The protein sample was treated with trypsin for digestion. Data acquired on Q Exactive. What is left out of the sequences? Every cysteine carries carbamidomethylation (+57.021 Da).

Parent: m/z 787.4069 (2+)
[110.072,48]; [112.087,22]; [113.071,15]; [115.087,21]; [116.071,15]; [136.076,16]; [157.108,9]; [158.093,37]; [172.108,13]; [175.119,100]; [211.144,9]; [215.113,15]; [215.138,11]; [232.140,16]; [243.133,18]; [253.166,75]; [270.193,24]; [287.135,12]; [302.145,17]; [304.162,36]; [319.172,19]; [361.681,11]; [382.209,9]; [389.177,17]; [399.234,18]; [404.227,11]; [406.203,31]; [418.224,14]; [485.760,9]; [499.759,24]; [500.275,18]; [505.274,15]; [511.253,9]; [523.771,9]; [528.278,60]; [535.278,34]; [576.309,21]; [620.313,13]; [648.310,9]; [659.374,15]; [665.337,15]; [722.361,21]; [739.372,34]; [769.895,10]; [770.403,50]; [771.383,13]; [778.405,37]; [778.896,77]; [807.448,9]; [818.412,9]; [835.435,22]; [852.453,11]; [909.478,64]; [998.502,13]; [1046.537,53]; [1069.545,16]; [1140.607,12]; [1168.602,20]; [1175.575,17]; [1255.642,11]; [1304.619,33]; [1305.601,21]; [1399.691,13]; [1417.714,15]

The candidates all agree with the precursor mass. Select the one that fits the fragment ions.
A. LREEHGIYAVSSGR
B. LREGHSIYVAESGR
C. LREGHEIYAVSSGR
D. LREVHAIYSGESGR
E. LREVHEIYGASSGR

LREEHGIYAVSSGR, labeled A.

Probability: 99%
Annotated peaks: 110.072 (H immonium), 112.087 (R-17 immonium), 136.076 (Y immonium), 157.108 (y1-18), 158.093 (y1-17), 175.119 (y1), 215.113 (y2-17), 232.140 (y2), 253.166 (b2-17), 270.193 (b2), 302.145 (y3-17), 319.172 (y3), 361.681 (y7-17^2+), 382.209 (b3-17), 389.177 (y4-17), 399.234 (b3), 406.203 (y4), 418.224 (b7^2+), 499.759 (b8^2+), 505.274 (y5), 511.253 (b4-17), 523.771 (y10^2+), 528.278 (b4), 535.278 (b9^2+), 576.309 (y6), 648.310 (b5-17), 665.337 (b5), 722.361 (b6), 739.372 (y7), 778.405 (precursor-18^2+), 778.896 (precursor-17^2+), 807.448 (a7), 818.412 (b7-17), 835.435 (b7), 852.453 (y8), 909.478 (y9), 998.502 (b8), 1046.537 (y10), 1069.545 (b9), 1168.602 (b10), 1175.575 (y11), 1255.642 (b11), 1304.619 (y12), 1399.691 (b13)